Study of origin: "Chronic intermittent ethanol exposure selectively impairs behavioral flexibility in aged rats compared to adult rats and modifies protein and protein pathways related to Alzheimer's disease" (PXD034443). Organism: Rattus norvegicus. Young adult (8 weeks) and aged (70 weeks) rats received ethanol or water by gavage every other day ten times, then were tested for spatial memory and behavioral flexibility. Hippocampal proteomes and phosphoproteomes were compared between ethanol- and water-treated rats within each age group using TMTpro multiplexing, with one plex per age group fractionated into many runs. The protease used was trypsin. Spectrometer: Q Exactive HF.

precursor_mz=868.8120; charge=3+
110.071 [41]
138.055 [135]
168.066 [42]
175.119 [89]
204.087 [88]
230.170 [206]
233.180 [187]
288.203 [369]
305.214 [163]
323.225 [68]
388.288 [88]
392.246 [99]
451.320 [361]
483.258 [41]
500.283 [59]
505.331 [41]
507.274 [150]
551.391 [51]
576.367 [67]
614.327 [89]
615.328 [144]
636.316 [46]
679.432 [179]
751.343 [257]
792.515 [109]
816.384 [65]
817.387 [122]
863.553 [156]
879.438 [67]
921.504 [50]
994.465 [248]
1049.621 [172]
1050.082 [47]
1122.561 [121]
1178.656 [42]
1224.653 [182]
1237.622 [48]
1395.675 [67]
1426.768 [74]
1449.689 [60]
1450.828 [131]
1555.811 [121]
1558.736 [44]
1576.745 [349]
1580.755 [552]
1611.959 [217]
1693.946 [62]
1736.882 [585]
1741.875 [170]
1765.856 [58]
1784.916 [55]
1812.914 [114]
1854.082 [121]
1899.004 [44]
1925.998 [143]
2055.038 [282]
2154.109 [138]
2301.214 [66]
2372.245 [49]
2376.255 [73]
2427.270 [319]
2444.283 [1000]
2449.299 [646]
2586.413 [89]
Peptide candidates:
  [+304.2071]-SNPLYTDM[+15.9949]RLTELAEVK[+304.2071] | 30%
Precursor neutral mass: 2603.414 Da
Peak annotations:
451.320,y1
2055.038,b15
679.432,y3
1741.875,b12
305.214,tag ion
863.553,y5
1925.998,b14
2154.109,b16
392.246,b1
1050.082,y15^2